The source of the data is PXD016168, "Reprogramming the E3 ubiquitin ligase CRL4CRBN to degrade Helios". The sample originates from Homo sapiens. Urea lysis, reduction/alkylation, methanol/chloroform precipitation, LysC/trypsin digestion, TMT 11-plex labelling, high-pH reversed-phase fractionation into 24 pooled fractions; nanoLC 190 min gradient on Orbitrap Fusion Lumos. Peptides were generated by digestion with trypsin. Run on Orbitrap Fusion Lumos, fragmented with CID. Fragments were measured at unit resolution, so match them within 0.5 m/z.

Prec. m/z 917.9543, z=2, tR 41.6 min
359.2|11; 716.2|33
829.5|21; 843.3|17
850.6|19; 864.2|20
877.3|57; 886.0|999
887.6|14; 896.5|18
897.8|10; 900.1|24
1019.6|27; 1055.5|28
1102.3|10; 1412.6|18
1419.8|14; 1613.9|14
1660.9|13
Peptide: (tmt)-EM(ox)NC(cam)PETIAQIQR, 0.90
Modified residues: a TMT 6/10/11-plex tag on the N-terminus, oxidation on M2 and carbamidomethylation on C4; Precursor mass error: +1.3 ppm; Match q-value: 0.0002; Protein: Protein O-glucosyltransferase 2 (POGLUT2, Q6UW63); Location: 150-162; Observed mass: 1833.894 Da
Peak identities:
359.2	b1
829.5	y7
877.3	b5
1055.5	y9
1419.8	b10
1660.9	b12